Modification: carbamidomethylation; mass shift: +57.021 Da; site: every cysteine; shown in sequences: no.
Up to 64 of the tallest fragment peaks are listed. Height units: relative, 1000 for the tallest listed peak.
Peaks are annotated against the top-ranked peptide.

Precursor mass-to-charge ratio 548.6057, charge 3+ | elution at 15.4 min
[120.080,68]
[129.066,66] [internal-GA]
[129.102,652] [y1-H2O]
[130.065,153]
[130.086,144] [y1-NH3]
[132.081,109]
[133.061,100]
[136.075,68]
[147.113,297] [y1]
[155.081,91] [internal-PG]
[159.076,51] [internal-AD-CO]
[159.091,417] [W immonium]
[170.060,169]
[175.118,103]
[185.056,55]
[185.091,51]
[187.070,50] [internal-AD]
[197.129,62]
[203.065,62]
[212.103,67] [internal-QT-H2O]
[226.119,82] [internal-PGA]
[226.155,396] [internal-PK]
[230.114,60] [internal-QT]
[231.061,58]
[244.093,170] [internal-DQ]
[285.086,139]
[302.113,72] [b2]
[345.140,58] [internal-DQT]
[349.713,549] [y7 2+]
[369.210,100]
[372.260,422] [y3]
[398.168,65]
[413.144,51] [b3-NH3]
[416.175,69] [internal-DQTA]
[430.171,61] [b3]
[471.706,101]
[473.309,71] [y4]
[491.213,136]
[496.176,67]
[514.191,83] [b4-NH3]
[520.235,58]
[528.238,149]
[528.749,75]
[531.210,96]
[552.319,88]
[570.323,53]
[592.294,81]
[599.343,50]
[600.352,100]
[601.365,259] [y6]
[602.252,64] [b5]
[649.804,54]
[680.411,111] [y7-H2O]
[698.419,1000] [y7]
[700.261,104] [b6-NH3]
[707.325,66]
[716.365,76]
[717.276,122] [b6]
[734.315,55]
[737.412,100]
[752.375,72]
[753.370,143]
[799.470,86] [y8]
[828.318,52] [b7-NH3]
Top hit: WDQTADQTPGATPKK (secure, 99%)
Modified residues: none
Matched intensity: 66%
Order taken from the database: W1-D2, T4-A5, G10-A11, P13-K14

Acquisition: Source organism: Homo sapiens. Digest: trypsin. Which instrument and fragmentation? Orbitrap Exploris 480 and HCD.